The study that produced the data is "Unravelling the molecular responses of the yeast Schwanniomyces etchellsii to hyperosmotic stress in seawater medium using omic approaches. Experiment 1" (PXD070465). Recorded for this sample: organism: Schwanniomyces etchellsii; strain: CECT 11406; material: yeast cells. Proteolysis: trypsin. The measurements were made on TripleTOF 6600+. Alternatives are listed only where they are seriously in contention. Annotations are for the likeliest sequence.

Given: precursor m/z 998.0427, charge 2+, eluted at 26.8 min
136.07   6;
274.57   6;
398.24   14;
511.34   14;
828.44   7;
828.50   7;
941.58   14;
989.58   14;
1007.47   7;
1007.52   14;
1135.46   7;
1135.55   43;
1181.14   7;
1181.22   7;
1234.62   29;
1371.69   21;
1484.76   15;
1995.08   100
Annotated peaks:
1135.55	y12
1234.62	y13
1371.69	y14
1484.76	y15
398.24	b4
1995.08	prec
Leading candidate: LNIGIIHVGAPSAGFNSATR
Confidence: probable, 90%
Competing matches: none
Chemical formula: C88H143N27O26; Calculated mass: 1994.0698 Da; Precursor neutral mass: 1994.071 Da; Residues whose order the peaks leave open: L1-G4, G9-R20